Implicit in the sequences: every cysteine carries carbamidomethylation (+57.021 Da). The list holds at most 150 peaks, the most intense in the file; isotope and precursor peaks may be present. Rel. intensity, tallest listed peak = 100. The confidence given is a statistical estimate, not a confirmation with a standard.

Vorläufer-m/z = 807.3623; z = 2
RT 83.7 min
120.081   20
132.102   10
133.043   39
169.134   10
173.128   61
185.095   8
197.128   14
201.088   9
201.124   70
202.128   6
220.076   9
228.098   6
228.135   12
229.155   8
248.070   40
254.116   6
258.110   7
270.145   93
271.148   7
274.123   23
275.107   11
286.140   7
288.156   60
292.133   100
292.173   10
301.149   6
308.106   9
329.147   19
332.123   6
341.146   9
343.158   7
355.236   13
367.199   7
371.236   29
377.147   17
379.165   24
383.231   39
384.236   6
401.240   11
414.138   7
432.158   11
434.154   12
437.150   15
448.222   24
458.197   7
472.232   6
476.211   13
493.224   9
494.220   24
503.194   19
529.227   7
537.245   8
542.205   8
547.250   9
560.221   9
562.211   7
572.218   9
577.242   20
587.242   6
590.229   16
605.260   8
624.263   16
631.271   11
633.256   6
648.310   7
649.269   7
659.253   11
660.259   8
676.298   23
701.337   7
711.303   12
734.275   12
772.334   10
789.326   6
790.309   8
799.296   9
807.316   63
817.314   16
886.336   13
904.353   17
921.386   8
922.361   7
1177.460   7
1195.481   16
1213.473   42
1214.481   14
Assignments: y2 at 292.13; b3-H2O at 270.15; b2 at 201.12; a2 at 173.13; b3 at 288.16; int(SC) at 248.07; b4-H2O at 383.23; imm(C(cam)) at 133.04; y3 at 379.17; y2-H2O at 274.12; int(PSSCA) at 503.19; y6 at 624.26; y12-H2O at 1195.48; int(PSSCAS) at 590.23; y7 at 711.30; int(PSSC) at 432.16; b4 at 401.24; y1 at 132.10; int(SC-CO) at 220.08; int(PS) at 185.10; b3-H2O iso1 at 271.15; b2 iso1 at 202.13; b4-H2O iso1 at 384.24
Top candidate: TVSLPSSCASSGTSCL (confident, 99%)
Modifications: only the fixed ones; Molecular formula: C63H108N18O27S2; Error: +1.7 ppm; Protein match: trypsin (prss1, Q561Z7); Location: 126-141; Peptide ends: one end was not made by the enzyme; Order not shown by the fragments: T1-V2, P5-A9, S11-T13

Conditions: Taxon: Danio rerio. Sample conditions: material: gut; genotype: wild type. Proteolytic enzyme: trypsin. Fragment spectra were generated by HCD and measured on Orbitrap Exploris 480.